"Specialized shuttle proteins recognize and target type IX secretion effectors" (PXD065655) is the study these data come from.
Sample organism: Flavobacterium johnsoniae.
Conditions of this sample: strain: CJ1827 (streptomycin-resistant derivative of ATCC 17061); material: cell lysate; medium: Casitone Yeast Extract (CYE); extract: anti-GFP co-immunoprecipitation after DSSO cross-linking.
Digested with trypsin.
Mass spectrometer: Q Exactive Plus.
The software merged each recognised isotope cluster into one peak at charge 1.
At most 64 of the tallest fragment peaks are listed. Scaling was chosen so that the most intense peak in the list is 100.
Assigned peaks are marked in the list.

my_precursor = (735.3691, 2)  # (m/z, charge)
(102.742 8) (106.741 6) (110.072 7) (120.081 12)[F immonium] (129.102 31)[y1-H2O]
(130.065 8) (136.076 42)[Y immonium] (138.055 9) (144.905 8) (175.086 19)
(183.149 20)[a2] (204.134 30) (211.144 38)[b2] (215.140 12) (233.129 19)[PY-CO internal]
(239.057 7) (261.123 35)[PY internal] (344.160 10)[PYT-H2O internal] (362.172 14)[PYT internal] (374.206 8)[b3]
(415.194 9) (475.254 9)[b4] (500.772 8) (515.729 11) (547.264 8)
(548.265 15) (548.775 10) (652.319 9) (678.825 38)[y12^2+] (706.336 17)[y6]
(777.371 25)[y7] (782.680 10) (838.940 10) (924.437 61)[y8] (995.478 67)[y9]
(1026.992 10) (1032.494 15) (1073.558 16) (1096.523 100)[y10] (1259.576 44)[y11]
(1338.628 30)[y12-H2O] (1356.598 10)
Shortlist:
- LPYTAFANSD[Carbamidomethyl]SVK [medium]